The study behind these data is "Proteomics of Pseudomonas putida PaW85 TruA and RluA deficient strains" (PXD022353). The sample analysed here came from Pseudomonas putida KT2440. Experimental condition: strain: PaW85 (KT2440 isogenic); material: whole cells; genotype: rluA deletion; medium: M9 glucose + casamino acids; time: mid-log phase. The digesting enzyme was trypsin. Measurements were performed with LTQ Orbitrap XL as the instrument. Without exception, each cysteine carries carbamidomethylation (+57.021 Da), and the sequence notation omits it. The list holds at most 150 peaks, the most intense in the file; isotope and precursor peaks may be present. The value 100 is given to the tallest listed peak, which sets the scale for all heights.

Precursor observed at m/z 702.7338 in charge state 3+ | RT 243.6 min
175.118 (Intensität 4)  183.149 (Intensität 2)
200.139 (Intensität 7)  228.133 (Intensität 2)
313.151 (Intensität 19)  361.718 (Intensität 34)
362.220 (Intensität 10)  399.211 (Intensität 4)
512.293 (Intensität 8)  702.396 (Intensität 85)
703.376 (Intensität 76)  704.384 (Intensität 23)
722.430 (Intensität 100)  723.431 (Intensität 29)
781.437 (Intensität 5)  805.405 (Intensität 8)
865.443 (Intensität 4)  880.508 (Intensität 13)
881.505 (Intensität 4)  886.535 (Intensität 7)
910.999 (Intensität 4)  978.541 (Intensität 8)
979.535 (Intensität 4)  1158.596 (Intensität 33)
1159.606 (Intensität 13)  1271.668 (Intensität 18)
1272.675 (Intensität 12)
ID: AGVGIHFVVYDLIPLLHSR (prob. 99%)
Molecular formula: C100H156N26O24 | Theoretical neutral mass: 2105.1786 Da | Explained intensity: 55% | Backbone bonds with an ion: 9 of 18 | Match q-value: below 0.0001 | Species: Pseudomonas putida | Precursor neutral mass: 2105.180 Da
Fragment annotation: 722.430 is y_6, 361.718 is y_6 2+, 1158.596 is b_11, 723.431 is y_6 iso1, 1271.668 is b_12, 1159.606 is b_11 iso1, 880.508 is b_9, 1272.675 is b_12 iso1, 362.220 is y_6 2+ iso1, 512.293 is y_4, 200.139 is a_3, 781.437 is b_8, 399.211 is y_3, 881.505 is b_9 iso1, 175.118 is y_1, 228.133 is b_3